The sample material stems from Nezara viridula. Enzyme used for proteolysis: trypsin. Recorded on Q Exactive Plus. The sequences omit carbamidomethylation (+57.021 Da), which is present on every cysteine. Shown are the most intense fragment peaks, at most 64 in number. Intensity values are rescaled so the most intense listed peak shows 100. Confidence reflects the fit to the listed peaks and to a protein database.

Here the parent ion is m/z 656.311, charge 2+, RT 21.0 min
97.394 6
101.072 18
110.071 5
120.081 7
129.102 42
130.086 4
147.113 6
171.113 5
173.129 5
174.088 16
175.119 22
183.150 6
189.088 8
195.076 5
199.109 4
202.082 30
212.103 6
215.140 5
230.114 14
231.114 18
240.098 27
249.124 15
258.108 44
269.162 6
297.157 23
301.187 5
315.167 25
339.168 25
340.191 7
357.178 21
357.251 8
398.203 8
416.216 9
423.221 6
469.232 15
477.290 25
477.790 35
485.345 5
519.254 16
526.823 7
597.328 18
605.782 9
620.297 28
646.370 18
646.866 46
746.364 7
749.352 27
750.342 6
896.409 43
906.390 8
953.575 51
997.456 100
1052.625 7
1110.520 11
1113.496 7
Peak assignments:
  997.456 y8
  896.409 y7
  202.082 b2
  620.297 y5
  749.352 y6
  315.167 b3
  297.157 b3-H2O
  175.119 y1
  101.072 Imm-Q
  519.254 y4
  174.088 a2
  416.216 b4
  398.203 b4-H2O
  120.081 Imm-F
Likeliest peptide: NSITFETSQER
ID confidence: firm
Chemical formula: C54H86N16O22
Share of listed intensity explained: 39%
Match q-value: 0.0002
Taxon: Nezara viridula
Measured neutral mass: 1310.607 Da